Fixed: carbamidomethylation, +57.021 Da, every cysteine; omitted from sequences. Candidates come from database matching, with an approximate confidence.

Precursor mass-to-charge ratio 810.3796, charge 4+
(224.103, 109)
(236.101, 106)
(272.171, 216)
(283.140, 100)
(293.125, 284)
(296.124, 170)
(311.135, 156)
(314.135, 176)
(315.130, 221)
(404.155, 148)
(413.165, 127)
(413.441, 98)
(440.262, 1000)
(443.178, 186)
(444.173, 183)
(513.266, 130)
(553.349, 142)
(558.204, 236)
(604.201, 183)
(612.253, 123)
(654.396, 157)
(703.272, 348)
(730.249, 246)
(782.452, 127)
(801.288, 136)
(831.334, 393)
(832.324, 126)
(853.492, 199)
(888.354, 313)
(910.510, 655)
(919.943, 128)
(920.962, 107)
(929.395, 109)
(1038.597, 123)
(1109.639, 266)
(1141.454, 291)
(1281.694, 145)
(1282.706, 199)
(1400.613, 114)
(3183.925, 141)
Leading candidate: AQDECVQGPSSVAAPSEEDGDAKGAQTLPAPR, 0.99
Monoisotopic mass: 3237.4844 Da | Share of listed intensity explained: 76% | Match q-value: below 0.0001 | Protein's organism: Leishmania tarentolae | Precursor neutral mass: 3237.489 Da
Assignments:
* 272.171 = y2
* 283.140 = QGP internal
* 296.124 = PSE-18 internal
* 314.135 = PSE internal
* 315.130 = b3
* 440.262 = y4
* 443.178 = PSEE internal
* 444.173 = b4
* 513.266 = PSSVAA internal
* 553.349 = y5
* 558.204 = PSEED internal
* 604.201 = b5
* 654.396 = y6
* 703.272 = b6
* 782.452 = y7
* 831.334 = b7
* 853.492 = y8
* 888.354 = b8
* 910.510 = y9
* 919.943 = y18^2
* 1038.597 = y10
* 1109.639 = y11
* 1141.454 = b11-18
* 1281.694 = y13
* 1282.706 = y13 13C
* 1400.613 = b14

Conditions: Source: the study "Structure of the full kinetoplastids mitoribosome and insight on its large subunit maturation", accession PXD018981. Species in the dataset: Leishmania tarentolae and Trypanosoma cruzi cruzi. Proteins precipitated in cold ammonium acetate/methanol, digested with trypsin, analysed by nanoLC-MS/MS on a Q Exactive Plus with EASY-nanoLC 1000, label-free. The protease used was trypsin. These are HCD spectra.